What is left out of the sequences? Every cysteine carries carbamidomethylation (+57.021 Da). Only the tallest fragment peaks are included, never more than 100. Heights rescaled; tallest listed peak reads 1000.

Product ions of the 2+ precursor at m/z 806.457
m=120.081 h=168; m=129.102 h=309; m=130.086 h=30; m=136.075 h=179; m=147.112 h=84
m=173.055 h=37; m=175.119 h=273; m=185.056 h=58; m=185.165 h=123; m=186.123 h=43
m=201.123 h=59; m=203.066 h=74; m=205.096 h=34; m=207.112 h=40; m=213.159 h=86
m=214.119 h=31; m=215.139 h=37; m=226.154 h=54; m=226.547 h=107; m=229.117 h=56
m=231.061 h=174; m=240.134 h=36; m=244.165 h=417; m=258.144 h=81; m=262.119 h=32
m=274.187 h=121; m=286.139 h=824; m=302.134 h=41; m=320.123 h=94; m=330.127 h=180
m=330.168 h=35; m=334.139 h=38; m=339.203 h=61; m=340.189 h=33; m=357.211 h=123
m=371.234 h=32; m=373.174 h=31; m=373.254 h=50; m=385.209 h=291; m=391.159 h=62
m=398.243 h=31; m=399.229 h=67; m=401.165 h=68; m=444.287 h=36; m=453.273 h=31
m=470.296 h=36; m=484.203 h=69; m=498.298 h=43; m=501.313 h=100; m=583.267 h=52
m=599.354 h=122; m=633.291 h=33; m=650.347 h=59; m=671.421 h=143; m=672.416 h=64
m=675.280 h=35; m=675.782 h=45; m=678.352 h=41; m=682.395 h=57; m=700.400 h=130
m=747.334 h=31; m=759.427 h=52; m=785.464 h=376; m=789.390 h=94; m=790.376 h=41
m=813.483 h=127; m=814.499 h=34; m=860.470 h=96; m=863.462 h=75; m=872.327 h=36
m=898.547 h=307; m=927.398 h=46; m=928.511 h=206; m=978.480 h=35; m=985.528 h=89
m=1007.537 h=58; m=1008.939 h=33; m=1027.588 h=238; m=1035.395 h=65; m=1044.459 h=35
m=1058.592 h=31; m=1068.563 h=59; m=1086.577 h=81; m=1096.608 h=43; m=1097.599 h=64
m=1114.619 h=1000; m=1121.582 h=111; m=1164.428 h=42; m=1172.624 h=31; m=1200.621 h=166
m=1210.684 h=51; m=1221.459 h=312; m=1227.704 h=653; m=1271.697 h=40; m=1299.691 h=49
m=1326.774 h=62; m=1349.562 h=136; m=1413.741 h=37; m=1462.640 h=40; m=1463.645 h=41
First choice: GDLVISEINGIQVVR
Confidence in the match: almost certain, 99%
Modifications: none; Chemical formula: C70H122N20O23; Calculated mass: 1610.8992 Da; Explained intensity: 47%; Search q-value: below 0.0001; Precursor neutral mass: 1610.899 Da; Order taken from the database: G1-D2, G10-I11
Peak annotations:
mz,ion
175.12,y1
274.19,y2
373.25,y3
501.31,y4
671.42,y6
785.46,y7
898.55,y8
1027.59,y9
1114.62,y10
1227.70,y11
1326.77,y12
173.06,b2
286.14,b3
385.21,b4
1096.61,y10-18
1097.60,y10-17
1210.68,y11-17
258.14,a3
357.21,a4
185.17,int. LV-28
201.12,int. IS
213.16,int. LV
229.12,int. DL
330.17,int. ISE

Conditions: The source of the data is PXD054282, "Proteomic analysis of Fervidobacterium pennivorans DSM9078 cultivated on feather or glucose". The biological material was derived from Fervidobacterium pennivorans DSM 9078. The protease used was trypsin. Instrument | Orbitrap Exploris 480.